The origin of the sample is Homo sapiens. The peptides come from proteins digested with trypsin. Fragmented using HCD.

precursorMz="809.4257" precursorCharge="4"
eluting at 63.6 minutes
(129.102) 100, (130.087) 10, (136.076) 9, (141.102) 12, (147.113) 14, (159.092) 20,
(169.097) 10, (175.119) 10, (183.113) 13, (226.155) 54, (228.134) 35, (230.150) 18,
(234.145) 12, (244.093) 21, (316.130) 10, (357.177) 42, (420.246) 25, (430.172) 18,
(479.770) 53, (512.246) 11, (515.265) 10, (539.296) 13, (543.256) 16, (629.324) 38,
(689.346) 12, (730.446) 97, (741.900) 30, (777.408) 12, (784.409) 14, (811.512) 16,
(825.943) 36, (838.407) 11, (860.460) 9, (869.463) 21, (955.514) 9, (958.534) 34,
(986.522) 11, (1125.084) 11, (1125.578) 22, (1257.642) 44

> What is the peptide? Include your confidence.
INEWLTKTPDGNKSPAPKPSDLRPGDVSSK
ID confidence: 99%
Runners-up: none found

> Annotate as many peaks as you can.
129.102 (y1-H2O); 130.087 (y1-NH3); 141.102 (int PA-CO); 147.113 (y1); 159.092 (Imm-W); 169.097 (int PA); 226.155 (int PK); 228.134 (b2); 230.150 (int TK); 234.145 (y2); 244.093 (int NE); 316.130 (int EW); 357.177 (b3); 420.246 (y4); 430.172 (int NEW); 479.770 (y9 2+); 512.246 (int PDGNK); 515.265 (a4); 543.256 (b4); 629.324 (y12 2+); 689.346 (y7); 741.900 (y14 2+); 825.943 (y16 2+); 860.460 (y25 3+); 869.463 (y17 2+); 958.534 (y9); 986.522 (b8); 1125.084 (y22 2+); 1125.578 (y22 2+ 13C); 1257.642 (y12)